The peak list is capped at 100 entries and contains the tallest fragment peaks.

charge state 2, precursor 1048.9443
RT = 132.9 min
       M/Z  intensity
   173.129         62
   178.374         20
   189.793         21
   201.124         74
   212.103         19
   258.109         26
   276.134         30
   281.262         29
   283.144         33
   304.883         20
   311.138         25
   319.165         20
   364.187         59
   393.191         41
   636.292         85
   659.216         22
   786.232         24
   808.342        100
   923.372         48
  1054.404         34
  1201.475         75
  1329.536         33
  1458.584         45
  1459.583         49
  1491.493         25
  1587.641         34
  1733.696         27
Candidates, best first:
1. TVYFQEQFMDGDGWMSR | firm, 99%
Formula: C93H129N23O29S2 | Calculated monoisotopic mass: 2095.8768 Da | Error: -1.3 ppm | Intensity explained: 78% | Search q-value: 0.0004 | Protein match: Calreticulin (LOC115592024, A0A671Y4D4) | Position in protein: 21-37 | Taxon: Sparus aurata | Termini: one end was not made by the enzyme | Stretches of unproven order: T1-V2, F4-Q5, G11-D12, G13-W14, M15-R17
Peak labels: {"173.129": "a2", "201.124": "b2", "258.109": "internal QE", "276.134": "internal FQ", "283.144": "internal YF-28", "311.138": "internal YF", "364.187": "b3", "393.191": "y3", "636.292": "y5", "808.342": "y7", "923.372": "y8", "1054.404": "y9", "1201.475": "y10", "1329.536": "y11", "1458.584": "y12", "1459.583": "y12 isotope", "1733.696": "y14"}

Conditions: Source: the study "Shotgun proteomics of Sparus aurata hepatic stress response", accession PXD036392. Organism: Sparus aurata. Conditions of this sample: material: liver; trial: net handling; time: 45 days. The peptides result from digestion with trypsin. Mass spectrometer used: Q Exactive.